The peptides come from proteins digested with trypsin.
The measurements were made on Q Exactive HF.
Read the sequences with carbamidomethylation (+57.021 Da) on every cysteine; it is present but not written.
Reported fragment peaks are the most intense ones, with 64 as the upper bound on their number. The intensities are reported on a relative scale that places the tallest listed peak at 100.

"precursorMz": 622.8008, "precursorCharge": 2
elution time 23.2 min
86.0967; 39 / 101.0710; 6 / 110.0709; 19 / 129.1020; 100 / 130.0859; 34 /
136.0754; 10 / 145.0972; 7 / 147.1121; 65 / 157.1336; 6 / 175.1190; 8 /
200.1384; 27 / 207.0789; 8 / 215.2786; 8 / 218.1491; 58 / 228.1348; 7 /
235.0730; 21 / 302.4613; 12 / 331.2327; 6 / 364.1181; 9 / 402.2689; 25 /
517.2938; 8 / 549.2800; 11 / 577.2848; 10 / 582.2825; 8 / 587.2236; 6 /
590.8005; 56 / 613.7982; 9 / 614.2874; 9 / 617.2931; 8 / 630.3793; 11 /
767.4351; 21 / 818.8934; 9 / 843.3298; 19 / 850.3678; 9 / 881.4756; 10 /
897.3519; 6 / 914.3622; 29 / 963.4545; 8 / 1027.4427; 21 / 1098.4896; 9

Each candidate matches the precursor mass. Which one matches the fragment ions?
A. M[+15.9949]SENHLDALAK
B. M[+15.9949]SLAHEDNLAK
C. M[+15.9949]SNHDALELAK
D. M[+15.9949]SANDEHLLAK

A fits best.

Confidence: secure, 99%
What each peak is: y1 at 147.11, y2 at 218.15, y3 at 331.23, y4 at 402.27, y5 at 517.29, y6 at 630.38, y7 at 767.44, y8 at 881.48, y10++ at 549.28, b2 at 235.07, b3 at 364.12, b7 at 843.33, b8 at 914.36, b9 at 1027.44, b10 at 1098.49, y1-H2O at 129.10, y1-NH3 at 130.09, y2-H2O at 200.14, b8-CH4SO at 850.37, b9-CH4SO at 963.45, a2 at 207.08, precursor-CH4SO++ at 590.80, precursor-H2O++ at 613.80, precursor-NH3++ at 614.29, immonium L/I at 86.10, immonium H at 110.07